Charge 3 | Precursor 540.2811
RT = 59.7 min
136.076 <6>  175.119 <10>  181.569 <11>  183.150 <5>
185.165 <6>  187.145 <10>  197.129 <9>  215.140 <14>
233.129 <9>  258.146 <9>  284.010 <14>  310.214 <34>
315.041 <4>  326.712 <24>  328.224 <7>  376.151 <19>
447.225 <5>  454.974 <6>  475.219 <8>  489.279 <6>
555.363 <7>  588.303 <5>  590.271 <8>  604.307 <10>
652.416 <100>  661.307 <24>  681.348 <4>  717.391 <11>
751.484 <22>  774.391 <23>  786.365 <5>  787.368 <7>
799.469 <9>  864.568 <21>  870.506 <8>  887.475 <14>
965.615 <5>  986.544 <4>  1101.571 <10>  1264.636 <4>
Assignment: SK[Acetyl]PYDVLLADYHR (prob. 98%)
Modified residues: acetylation on K2; Molecular formula: C74H111N19O22; Monoisotopic mass: 1617.8151 Da; Precursor mass error: +3.9 ppm; Matched intensity: 29%; Backbone bonds with an ion: 9 of 12; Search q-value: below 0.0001; Source protein: SAGA complex subunit SGF73 (SGF73, P53165); Observed mass: 1617.821 Da; Residues whose order the peaks leave open: S1-K2, D10-H12
Peak labels:
136.076 <6>[imm. Y]  175.119 <10>[y(1)]  181.569 <11>[?]  183.150 <5>[?]
185.165 <6>[?]  187.145 <10>[?]  197.129 <9>[?]  215.140 <14>[?]
233.129 <9>[?]  258.146 <9>[b(2)]  284.010 <14>[?]  310.214 <34>[?]
315.041 <4>[?]  326.712 <24>[?]  328.224 <7>[?]  376.151 <19>[internal PYD]
447.225 <5>[?]  454.974 <6>[?]  475.219 <8>[internal PYDV]  489.279 <6>[?]
555.363 <7>[?]  588.303 <5>[internal PYDVL]  590.271 <8>[y(4)]  604.307 <10>[?]
652.416 <100>[?]  661.307 <24>[y(5)]  681.348 <4>[y(11)^2+]  717.391 <11>[?]
751.484 <22>[?]  774.391 <23>[y(6)]  786.365 <5>[?]  787.368 <7>[?]
799.469 <9>[?]  864.568 <21>[?]  870.506 <8>[?]  887.475 <14>[y(7)]
965.615 <5>[?]  986.544 <4>[y(8)]  1101.571 <10>[y(9)]  1264.636 <4>[y(10)]

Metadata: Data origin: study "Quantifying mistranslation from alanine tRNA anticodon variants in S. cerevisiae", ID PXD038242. Sample species: Saccharomyces cerevisiae. Digest: trypsin. Acquired on Orbitrap Eclipse with HCD.